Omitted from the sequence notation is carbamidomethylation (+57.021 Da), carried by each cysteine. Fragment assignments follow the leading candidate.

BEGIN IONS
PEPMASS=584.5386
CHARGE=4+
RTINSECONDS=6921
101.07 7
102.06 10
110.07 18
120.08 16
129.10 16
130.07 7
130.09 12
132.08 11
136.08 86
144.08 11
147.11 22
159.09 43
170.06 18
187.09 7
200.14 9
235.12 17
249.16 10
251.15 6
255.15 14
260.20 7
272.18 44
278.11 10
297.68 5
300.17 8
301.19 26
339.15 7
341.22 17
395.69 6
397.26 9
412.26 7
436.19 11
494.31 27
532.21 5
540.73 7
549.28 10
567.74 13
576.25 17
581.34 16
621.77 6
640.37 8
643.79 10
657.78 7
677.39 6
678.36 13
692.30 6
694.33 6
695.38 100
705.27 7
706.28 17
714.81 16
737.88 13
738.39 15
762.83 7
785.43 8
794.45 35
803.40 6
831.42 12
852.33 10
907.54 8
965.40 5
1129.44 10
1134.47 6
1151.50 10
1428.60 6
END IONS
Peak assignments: 147.11 is y1 +K; 260.20 is y2 +L; 397.26 is y3 +H; 494.31 is y4 +P; 581.34 is y5 +S; 695.38 is y6 +N; 794.45 is y7 +V; 907.54 is y8 +L; 300.17 is b2 +WI; 694.33 is b5 +QEH; 540.73 is b8(2+) +PEC; 1151.50 is b9 +A; 576.25 is b9(2+); 657.78 is b10(2+) +Y; 1428.60 is b11 +N; 714.81 is b11(2+); 129.10 is y1-H2O; 130.09 is y1-NH3; 678.36 is y6-NH3; 532.21 is b8-NH3(2+); 1134.47 is b9-NH3; 567.74 is b9-NH3(2+); 706.28 is b11-NH3(2+); 762.83 is b12-NH3(2+); 272.18 is a2; 235.12 is internal HP; 251.15 is internal HL; 278.11 is internal YN; 436.19 is internal NSPH; 101.07 is imm(Q); 102.06 is imm(E); 110.07 is imm(H); 136.08 is imm(Y); 159.09 is imm(W)
Best candidate: WIQEHPECAYNLVNSPHLK [very high]
Formula: C105H155N29O30S; Mass error: +1.6 ppm; Explained intensity: 68%; Cleavages seen: 13 of 18; Source protein: Glycogen debranching enzyme (AGL, P35573); Position in protein: 227-245; Organism: Homo sapiens; Precursor neutral mass: 2334.125 Da; Order taken from the database: W1-I2, Q3-H5, P6-C8

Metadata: Organism(s): Homo sapiens. The sample: method: Q Exactive, LC-MS/MS. Digestion protease: trypsin. These are HCD spectra.